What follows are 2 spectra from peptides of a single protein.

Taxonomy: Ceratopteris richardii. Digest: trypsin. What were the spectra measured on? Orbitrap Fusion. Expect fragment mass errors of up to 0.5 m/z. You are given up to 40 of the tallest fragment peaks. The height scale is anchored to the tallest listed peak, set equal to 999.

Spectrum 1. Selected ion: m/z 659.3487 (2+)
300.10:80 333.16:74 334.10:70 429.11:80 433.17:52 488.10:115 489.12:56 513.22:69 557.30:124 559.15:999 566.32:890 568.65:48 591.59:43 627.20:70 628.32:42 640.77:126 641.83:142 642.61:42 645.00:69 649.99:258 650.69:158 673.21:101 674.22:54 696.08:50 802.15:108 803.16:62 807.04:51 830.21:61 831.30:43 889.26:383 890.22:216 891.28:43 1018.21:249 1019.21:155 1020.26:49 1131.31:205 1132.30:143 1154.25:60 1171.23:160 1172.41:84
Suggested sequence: SVLESENADLIK
ID confidence: almost certain, 99%
Peaks accounted for: 488.10 y4, 559.15 y5, 673.21 y6, 802.15 y7, 889.26 y8, 1018.21 y9, 1131.31 y10, 566.32 y10(2+), 300.10 b3, 429.11 b4, 645.00 b6, 830.21 b8, 1171.23 b11, 557.30 y10-18(2+), 627.20 b6-18, 1154.25 b11-17, 649.99 precursor-18(2+), 674.22 y6+i, 803.16 y7+i, 890.22 y8+i, 1019.21 y9+i, 1132.30 y10+i, 1172.41 b11+i

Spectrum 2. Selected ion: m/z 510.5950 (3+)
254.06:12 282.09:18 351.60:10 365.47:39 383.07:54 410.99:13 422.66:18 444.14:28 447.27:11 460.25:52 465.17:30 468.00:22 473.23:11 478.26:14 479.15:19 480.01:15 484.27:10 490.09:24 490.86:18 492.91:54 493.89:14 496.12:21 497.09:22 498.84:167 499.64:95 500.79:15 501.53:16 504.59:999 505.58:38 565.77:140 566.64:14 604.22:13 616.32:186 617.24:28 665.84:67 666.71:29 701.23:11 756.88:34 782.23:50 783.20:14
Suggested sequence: QAVTNPHNTVYGTK
ID confidence: almost certain, 99%
Peaks accounted for: 782.23 y7, 460.25 y8(2+), 565.77 y10(2+), 616.32 y11(2+), 665.84 y12(2+), 504.59 precursor-18(3+), 783.20 y7+i

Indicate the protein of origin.
Uncharacterized protein (KP509_08G030000, A0A8T2UF86).

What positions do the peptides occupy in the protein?
QAVTNPHNTVYGTK (120-133), SVLESENADLIK (631-642).

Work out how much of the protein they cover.
Coverage 4% (26/683 residues).